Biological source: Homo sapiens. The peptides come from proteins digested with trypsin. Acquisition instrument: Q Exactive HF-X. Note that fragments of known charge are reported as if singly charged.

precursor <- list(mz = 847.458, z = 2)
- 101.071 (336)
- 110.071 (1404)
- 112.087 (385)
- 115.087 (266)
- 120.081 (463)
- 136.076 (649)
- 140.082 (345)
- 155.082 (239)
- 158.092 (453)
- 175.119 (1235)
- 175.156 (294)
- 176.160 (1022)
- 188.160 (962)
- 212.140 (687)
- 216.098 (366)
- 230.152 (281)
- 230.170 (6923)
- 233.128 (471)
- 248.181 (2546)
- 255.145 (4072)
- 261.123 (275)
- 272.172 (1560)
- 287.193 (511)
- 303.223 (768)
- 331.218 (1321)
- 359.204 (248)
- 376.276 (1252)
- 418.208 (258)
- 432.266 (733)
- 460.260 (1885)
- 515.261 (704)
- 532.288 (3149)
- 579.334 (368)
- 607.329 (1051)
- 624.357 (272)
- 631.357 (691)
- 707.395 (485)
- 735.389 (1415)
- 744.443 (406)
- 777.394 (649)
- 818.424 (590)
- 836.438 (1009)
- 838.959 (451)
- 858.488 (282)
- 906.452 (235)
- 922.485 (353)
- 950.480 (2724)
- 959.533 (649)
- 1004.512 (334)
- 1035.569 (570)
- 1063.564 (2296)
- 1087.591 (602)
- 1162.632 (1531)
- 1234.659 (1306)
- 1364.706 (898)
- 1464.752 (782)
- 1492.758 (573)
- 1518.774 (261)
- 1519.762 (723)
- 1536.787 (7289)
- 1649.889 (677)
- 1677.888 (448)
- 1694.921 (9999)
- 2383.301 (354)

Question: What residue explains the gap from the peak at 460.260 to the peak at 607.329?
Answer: The spacing of 147.069 matches phenylalanine (F), whose residue mass is 147.068.

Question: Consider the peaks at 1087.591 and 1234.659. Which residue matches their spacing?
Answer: Taking the difference yields 147.068, in agreement with phenylalanine (F), residue mass 147.068.

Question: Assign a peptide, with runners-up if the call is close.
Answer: [TMT6plex]-TEFQTNLVPYPR
Confidence in the match: 0.99

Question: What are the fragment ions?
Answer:
* 101.071 = imm. Q
* 112.087 = imm. R-NH3
* 120.081 = imm. F
* 136.076 = imm. Y
* 158.092 = y1-NH3+
* 175.119 = y1+
* 216.098 = internal TN
* 230.170 = intact tag
* 233.128 = internal PY-CO
* 255.145 = y2-NH3+
* 261.123 = internal PY
* 272.172 = y2+
* 303.223 = a1+
* 331.218 = b1+
* 418.208 = y3-NH3+
* 432.266 = a2+
* 460.260 = b2+
* 515.261 = y4-NH3+
* 532.288 = y4+
* 579.334 = a3+
* 607.329 = b3+
* 631.357 = y5+
* 707.395 = a4+
* 735.389 = b4+
* 744.443 = y6+
* 818.424 = b5-H2O+
* 836.438 = b5+
* 858.488 = y7+
* 922.485 = a6+
* 950.480 = b6+
* 959.533 = y8+
* 1035.569 = a7+
* 1063.564 = b7+
* 1087.591 = y9+
* 1162.632 = b8+
* 1234.659 = y10+

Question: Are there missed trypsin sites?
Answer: No, none.